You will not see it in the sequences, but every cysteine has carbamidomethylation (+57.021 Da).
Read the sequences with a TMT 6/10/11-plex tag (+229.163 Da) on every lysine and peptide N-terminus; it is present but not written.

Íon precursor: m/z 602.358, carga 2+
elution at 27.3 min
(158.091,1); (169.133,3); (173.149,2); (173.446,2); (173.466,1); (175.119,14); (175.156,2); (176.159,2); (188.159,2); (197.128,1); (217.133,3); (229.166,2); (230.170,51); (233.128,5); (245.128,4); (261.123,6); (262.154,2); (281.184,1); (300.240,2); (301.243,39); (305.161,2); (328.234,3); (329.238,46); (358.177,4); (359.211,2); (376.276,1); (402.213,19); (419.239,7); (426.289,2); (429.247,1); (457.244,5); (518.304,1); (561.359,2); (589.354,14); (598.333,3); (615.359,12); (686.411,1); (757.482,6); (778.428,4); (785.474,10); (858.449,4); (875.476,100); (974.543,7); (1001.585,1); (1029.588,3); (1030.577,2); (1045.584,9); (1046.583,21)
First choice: VPYPVPFR
Confidence in the match: 99%
Runners-up: -
Modifications: only the fixed ones
Backbone bonds with an ion: 6 of 7
Ions assigned:
175.119: y1
419.239: y3
518.304: y4
615.359: y5
778.428: y6
875.476: y7
329.238: b1
426.289: b2
589.354: b3
686.411: b4
785.474: b5
1029.588: b7
158.091: y1-NH3
305.161: y2-NH3
402.213: y3-NH3
598.333: y5-NH3
858.449: y7-NH3
301.243: a1
561.359: a3
757.482: a5
169.133: int PV-CO
197.128: int PV
217.133: int PF-CO
233.128: int PY-CO
245.128: int PF
261.123: int PY
358.177: int PYP
457.244: int PYPV
230.170: cleaved tag

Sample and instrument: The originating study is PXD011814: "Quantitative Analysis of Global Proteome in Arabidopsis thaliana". The sample was prepared from Arabidopsis thaliana. The sample: material: seedling. Proteins were cut into peptides with trypsin. Acquisition details: instrument Q Exactive, fragmentation HCD.